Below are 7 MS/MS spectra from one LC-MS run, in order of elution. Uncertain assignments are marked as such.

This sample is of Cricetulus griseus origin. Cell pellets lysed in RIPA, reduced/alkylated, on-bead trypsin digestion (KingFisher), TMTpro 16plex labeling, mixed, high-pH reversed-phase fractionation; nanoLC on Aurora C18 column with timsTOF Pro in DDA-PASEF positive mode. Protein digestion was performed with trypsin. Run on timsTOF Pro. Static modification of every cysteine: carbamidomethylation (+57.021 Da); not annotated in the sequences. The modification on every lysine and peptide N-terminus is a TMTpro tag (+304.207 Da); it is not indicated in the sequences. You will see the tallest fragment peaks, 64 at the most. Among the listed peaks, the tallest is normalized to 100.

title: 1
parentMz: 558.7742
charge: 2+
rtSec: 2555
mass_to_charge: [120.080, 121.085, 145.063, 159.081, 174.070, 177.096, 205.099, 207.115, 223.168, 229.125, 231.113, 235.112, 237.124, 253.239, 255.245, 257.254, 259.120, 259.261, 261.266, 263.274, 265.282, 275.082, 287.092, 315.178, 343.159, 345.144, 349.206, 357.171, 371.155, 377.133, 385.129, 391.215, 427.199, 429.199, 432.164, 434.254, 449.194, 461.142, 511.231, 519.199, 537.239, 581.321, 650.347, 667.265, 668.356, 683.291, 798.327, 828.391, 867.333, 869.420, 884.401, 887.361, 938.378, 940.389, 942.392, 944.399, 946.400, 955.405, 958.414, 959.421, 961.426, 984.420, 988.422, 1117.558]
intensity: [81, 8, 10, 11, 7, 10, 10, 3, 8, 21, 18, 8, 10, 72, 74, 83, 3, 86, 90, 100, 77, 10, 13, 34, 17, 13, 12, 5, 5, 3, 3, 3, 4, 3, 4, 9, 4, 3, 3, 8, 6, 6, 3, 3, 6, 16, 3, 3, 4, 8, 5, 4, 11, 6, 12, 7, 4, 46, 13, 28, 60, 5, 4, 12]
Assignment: EFSCGGR
How sure: 90%
Explained intensity: 12%; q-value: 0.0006
Interpreted peaks:
120.080  Imm-F
121.085  Imm-F isotope
432.164  y4-17
434.254  b1
449.194  y4
519.199  y5-17
581.321  b2
650.347  b3-18
668.356  b3
683.291  y6
828.391  b4

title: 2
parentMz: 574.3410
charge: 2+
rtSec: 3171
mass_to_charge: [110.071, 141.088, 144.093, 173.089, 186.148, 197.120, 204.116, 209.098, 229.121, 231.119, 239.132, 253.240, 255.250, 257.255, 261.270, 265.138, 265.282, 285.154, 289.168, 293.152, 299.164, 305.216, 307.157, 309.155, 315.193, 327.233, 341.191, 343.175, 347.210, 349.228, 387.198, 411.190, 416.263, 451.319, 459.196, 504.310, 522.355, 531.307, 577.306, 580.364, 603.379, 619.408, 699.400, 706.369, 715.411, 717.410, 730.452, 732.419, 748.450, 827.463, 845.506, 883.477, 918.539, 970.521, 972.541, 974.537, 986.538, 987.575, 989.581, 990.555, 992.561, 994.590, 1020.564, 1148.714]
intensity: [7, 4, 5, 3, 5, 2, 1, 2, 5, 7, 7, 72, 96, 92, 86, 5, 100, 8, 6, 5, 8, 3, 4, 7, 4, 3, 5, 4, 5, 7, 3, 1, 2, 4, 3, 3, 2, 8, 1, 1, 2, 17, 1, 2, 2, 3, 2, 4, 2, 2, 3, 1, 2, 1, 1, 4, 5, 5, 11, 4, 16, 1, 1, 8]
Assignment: QAVELQR
How sure: 80%
Competing matches: AGAVEQLR (prob. 5%); something unlisted (prob. 15%)
More than one peptide fits the precursor and some of the fragments.
Interpreted peaks (top candidate):
305.216  whole tag
416.263  y3
504.310  b2
603.379  b3
715.411  y6
732.419  b4
845.506  b5

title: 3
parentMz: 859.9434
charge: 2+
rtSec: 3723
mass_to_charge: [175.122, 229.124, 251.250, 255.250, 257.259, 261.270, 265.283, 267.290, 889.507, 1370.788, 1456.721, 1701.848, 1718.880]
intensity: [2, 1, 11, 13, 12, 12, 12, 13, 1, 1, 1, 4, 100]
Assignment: AAQLSNPCTEPAR
How sure: 60%
Competing matches: something unlisted (prob. 40%)
Interpreted peaks:
175.122  y1
889.507  b6
1456.721  b11-17
1718.880  parent

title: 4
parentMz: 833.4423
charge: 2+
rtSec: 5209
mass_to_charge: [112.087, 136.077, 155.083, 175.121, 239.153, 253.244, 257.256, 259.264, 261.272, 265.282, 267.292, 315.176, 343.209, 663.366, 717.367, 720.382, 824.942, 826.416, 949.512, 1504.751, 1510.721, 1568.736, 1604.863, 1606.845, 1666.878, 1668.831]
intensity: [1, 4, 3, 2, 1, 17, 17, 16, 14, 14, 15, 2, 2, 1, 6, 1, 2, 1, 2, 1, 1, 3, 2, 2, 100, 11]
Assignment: TLSEVDYAPGPGR
How sure: 60%
Competing matches: something unlisted (prob. 40%)
Interpreted peaks:
112.087  Imm-R-17
136.077  Imm-Y
175.121  y1
717.367  y7
824.942  parent-17^2
949.512  b6

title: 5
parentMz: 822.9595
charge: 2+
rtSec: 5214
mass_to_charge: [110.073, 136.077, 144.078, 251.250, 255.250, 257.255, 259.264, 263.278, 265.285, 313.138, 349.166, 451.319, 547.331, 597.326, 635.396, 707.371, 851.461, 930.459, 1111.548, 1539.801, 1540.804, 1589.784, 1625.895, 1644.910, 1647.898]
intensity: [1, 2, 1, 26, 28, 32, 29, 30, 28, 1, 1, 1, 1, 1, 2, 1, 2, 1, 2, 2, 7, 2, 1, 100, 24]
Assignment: LECSGELTK
How sure: 90%
Explained intensity: 32%; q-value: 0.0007
Interpreted peaks:
451.319  y1
547.331  b2
707.371  b3
1644.910  parent

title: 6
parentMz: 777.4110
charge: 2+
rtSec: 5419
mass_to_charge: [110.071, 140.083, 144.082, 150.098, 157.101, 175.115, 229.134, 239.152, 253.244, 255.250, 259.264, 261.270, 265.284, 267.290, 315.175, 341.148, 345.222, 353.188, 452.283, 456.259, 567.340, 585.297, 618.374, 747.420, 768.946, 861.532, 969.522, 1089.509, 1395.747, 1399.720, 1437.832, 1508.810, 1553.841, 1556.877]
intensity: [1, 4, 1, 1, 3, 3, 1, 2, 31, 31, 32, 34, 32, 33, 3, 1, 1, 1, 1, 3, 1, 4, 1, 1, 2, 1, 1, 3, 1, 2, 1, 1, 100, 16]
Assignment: FSTLTDEPSPR
How sure: 90%
Explained intensity: 3%; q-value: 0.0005
Interpreted peaks:
452.283  b1
456.259  y4
585.297  y5
969.522  b6

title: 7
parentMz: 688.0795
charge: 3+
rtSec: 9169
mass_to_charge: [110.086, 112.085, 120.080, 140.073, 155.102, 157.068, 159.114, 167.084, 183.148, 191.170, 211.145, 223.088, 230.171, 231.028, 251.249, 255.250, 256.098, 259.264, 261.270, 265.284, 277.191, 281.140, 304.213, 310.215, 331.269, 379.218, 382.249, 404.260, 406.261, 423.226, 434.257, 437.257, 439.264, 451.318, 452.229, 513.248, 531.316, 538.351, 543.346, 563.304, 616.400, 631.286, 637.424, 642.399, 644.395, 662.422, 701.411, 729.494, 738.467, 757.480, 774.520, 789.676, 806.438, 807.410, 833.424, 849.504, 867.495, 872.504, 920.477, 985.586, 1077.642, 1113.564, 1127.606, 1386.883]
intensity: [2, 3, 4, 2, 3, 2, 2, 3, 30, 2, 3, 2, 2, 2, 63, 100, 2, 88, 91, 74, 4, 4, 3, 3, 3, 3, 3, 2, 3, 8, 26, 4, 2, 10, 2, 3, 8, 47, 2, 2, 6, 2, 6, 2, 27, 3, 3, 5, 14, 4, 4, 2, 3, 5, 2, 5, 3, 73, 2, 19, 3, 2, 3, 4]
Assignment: EPILDLPLETVSK
How sure: 99%
Explained intensity: 31%; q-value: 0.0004
Interpreted peaks:
406.261  a1
434.257  b1
451.318  y1
531.316  b2
538.351  y2
616.400  a3
637.424  y3
644.395  b3
701.411  y10-17^2
738.467  y4
757.480  b4
849.504  y5-18
867.495  y5
872.504  b5
985.586  b6
1077.642  y7